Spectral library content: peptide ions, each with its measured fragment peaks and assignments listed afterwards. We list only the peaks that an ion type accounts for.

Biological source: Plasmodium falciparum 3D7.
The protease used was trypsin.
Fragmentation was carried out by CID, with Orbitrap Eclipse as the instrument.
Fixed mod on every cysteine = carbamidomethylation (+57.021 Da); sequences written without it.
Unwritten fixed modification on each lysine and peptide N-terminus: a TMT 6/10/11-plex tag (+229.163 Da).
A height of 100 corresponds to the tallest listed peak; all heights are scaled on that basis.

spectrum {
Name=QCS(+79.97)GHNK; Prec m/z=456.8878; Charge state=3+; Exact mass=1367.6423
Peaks
(230.170 25%) whole tag
(314.192 18%) y3++
(342.703 17%) y4++
(376.276 36%) y1+
(391.184 68%) b5-H3PO4++
(440.173 12%) b5++
(448.205 25%) b6-H3PO4++
(450.884 8%) prec-H2O+++
(451.212 5%) prec-NH3+++
(473.291 5%) y2-NH3+
(490.318 100%) y2+
(497.194 4%) b6++
(518.259 4%) b2+
(587.280 12%) b3-H3PO4+
(644.302 20%) b4-H3PO4+
}
ID confidence: 0.99

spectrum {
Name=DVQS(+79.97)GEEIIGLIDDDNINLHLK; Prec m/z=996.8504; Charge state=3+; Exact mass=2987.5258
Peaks
(345.197 16%) b1+
(376.276 57%) y1+
(427.277 12%) y5++
(444.266 16%) b2+
(489.360 73%) y2+
(540.841 37%) y7++
(572.325 25%) b3+
(598.354 23%) y8++
(626.419 100%) y3+
(641.347 39%) b4-H3PO4+
(655.867 32%) y9++
(713.382 16%) y10++
(739.504 32%) y4+
(769.923 16%) y11++
(770.425 17%) y11++ isotope
(827.410 19%) b6-H3PO4+
(853.547 83%) y5+
(854.976 39%) y13++
(911.518 18%) y14++
(912.019 31%) y14++ isotope
(925.388 13%) b6+
(956.453 16%) b7-H3PO4+
(966.631 8%) y6+
(1054.430 36%) b7+
(1069.536 44%) b8-H3PO4+
(1080.675 15%) y7+
(1125.614 21%) y18++
(1126.116 41%) y18++ isotope
(1167.515 38%) b8+
(1182.618 55%) b9-H3PO4+
(1195.703 14%) y8+
(1201.608 18%) b20-H3PO4++
(1239.644 21%) b10-H3PO4+
(1258.150 17%) b21-H3PO4++
(1280.600 46%) b9+
(1307.140 10%) b21++
(1310.728 19%) y9+
(1337.621 12%) b10+
(1352.728 27%) b11-H3PO4+
(1408.733 13%) y10-NH3+
(1425.756 66%) y10+
(1450.705 18%) b11+
(1451.708 19%) b11+ isotope
(1465.811 18%) b12-H3PO4+
(1538.839 26%) y11+
(1539.842 26%) y11+ isotope
(1563.794 9%) b12+
(1564.795 11%) b12+ isotope
(1580.837 17%) b13-H3PO4+
(1581.840 19%) b13-H3PO4+ isotope
(1678.821 11%) b13+
(1679.821 13%) b13+ isotope
(1695.867 9%) b14-H3PO4+
(1696.869 15%) b14-H3PO4+ isotope
(1708.946 21%) y13+
(1793.854 9%) b14+
(1810.891 15%) b15-H3PO4+
(1811.895 20%) b15-H3PO4+ isotope
(1908.874 9%) b15+
(1909.874 14%) b15+ isotope
}
ID confidence: 0.99

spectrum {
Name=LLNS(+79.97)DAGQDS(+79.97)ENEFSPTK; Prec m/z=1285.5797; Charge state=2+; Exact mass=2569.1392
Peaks
(376.275 20%) y1+
(570.381 29%) b3+
(574.377 89%) y3+
(639.403 32%) b4-H3PO4+
(661.408 73%) y4+
(754.430 100%) b5-H3PO4+
(808.477 44%) y5+
(825.467 16%) b6-H3PO4+
(852.407 80%) b5+
(923.444 29%) b6+
(937.519 18%) y6+
(1051.562 37%) y7+
(1108.529 31%) b8+
(1125.575 48%) b9-H3PO4+
(1126.577 58%) b9-H3PO4+ isotope
(1223.552 62%) b9+
(1249.626 41%) y9-H3PO4+
(1250.626 53%) y9-H3PO4+ isotope
(1347.608 59%) y9+
(1348.610 68%) y9+ isotope
(1364.656 16%) y10-H3PO4+
(1365.656 21%) y10-H3PO4+ isotope
(1421.618 17%) b11-H3PO4+
(1422.620 19%) b11-H3PO4+ isotope
(1549.732 15%) y12-H3PO4+
(1550.735 23%) y12-H3PO4+ isotope
(1620.773 37%) y13-H3PO4+
(1647.708 22%) y12+
(1648.712 39%) y12+ isotope
(1718.755 51%) y13+
(1978.775 15%) b15-H2O+
}
ID confidence: 0.99